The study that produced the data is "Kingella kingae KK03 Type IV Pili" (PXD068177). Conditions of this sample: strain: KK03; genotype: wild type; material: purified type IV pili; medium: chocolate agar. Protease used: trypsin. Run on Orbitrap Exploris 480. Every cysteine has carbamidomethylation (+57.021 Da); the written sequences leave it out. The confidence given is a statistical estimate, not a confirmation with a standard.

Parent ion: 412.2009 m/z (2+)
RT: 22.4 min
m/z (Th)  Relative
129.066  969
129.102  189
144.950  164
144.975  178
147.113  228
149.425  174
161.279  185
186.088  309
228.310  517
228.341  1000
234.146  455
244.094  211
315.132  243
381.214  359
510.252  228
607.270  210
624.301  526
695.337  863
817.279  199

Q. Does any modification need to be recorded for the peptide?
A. No modifications to list.

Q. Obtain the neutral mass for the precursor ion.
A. 822.387 Da, which is the difference m/z − 1.00728 multiplied by 2.

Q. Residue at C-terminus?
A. K = lysine.

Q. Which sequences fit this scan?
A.
1) GAANEFSK: 0.99

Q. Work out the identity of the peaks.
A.
147.113 y1
234.146 y2
381.214 y3
510.252 y4
624.301 y5
695.337 y6
129.066 b2
129.102 y1-H2O
607.270 y5-NH3
186.088 internal AN
244.094 internal NE
315.132 internal ANE

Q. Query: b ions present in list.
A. b2.

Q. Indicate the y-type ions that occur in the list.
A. y1, y2, y3, y4, y5 and y6.

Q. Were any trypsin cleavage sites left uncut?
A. The peptide contains none.